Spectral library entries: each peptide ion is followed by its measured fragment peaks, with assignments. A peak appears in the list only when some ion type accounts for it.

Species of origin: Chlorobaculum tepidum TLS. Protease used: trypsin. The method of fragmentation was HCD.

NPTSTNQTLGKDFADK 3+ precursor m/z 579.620
181.097 / 76 <internal-PT-18>
184.108 / 164 <a2>
186.124 / 109 <internal-GK>
189.087 / 67 <internal-TS>
195.077 / 366 <b2-17>
199.108 / 101 <internal-PT>
212.103 / 251 <b2>
243.109 / 100 <internal-NQ>
244.129 / 75 <y2-18>
262.140 / 279 <y2>
263.103 / 60 <internal-DF>
296.124 / 206 <b3-17>
326.146 / 73 <internal-TNQ-18>
333.177 / 136 <y3>
344.157 / 67 <internal-TNQ>
390.699 / 146 <y7^2>
447.240 / 121 <y8^2>
480.246 / 333 <y4>
497.764 / 154 <y9^2>
541.606 / 197 <y15^3>
552.788 / 72 <y10-18^2>
553.282 / 154 <y10-17^2>
561.794 / 119 <y10^2>
595.273 / 359 <y5>
610.303 / 100 <y11-17^2>
618.815 / 319 <y11^2>
660.334 / 61 <y12-18^2>
660.829 / 87 <y12-17^2>
669.339 / 317 <y12^2>
703.849 / 70 <y13-18^2>
704.346 / 107 <y13-17^2>
712.855 / 386 <y13^2>
723.367 / 123 <y6>
754.870 / 63 <y14-17^2>
762.378 / 70 <y7-18>
763.378 / 382 <y14^2>
780.389 / 1000 <y7>
811.902 / 61 <y15^2>
875.463 / 63 <y8-18>
893.472 / 491 <y8>
994.521 / 378 <y9>
1105.554 / 88 <y10-17>
1122.579 / 69 <y10>
1236.619 / 66 <y11>
ID confidence: high, 99%

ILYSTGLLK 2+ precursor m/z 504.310
199.180 / 922 <a2>
227.175 / 286 <b2>
260.197 / 163 <y2>
272.160 / 84 <internal-TGL>
409.172 / 125 <internal-YSTG>
618.381 / 240 <y6>
781.446 / 1000 <y7>
894.531 / 301 <y8>
ID confidence: fairly high, 95%